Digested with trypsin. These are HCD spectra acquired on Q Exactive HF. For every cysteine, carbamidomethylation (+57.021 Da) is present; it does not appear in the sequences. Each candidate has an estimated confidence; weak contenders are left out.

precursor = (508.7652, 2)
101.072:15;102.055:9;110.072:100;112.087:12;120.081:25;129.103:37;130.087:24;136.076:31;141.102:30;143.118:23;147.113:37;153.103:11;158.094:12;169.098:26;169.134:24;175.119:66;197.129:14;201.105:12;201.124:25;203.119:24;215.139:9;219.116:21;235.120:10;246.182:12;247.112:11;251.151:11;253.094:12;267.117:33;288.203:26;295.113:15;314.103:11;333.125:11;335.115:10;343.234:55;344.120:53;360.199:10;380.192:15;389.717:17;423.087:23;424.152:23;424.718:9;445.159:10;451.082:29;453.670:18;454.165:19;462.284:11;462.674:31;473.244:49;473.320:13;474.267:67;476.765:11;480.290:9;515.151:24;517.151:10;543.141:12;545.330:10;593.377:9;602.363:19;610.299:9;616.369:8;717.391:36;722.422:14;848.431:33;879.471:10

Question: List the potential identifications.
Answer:
  M(ox)FEIHPVK | very high

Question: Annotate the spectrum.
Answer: 102.055 immonium E, 110.072 immonium H, 120.081 immonium F, 129.103 y1-H2O, 130.087 y1-NH3, 147.113 y1, 246.182 y2, 267.117 a2, 295.113 b2, 343.234 y3, 380.192 int EIH, 424.152 b3, 462.284 y4-H2O, 476.765 p-CH4SO++, 480.290 y4, 593.377 y5, 610.299 b5-CH4SO, 722.422 y6

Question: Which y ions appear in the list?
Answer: y1, y2, y3, y4, y5 and y6.